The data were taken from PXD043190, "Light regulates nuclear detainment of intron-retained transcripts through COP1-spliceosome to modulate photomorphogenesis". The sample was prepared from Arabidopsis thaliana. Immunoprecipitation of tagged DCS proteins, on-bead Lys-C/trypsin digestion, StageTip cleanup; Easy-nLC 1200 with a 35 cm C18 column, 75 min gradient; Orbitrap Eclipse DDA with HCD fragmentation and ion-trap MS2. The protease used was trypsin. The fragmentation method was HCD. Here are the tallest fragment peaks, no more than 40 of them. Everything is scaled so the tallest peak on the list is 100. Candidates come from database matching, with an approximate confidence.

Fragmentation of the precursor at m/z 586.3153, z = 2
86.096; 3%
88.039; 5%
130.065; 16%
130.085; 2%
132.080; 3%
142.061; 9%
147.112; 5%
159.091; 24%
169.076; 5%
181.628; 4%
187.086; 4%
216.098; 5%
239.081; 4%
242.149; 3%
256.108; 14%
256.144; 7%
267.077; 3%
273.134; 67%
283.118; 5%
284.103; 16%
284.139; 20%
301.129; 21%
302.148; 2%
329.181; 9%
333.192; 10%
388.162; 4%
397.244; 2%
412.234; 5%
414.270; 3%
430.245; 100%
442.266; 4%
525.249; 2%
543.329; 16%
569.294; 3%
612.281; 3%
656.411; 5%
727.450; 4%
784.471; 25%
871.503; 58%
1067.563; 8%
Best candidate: NWSGALLPWK
Estimated probability: 99%
Runners-up: nothing close
Molecular formula: C57H82N14O13
Precursor error: -2.2 ppm
Protein's organism: Arabidopsis thaliana
Measured neutral mass: 1170.616 Da
Matched peaks: 86.10 [imm L/I] | 130.09 [y1-NH3] | 147.11 [y1] | 159.09 [imm W] | 216.10 [SGA internal] | 242.15 [GAL internal] | 256.14 [PW-CO internal] | 273.13 [a2] | 283.12 [b2-H2O] | 284.10 [b2-NH3] | 284.14 [PW internal] | 301.13 [b2] | 329.18 [SGAL internal] | 333.19 [y2] | 388.16 [b3] | 412.23 [y3-H2O] | 430.25 [y3] | 543.33 [y4] | 612.28 [b6-NH3] | 656.41 [y5] | 727.45 [y6] | 784.47 [y7] | 871.50 [y8]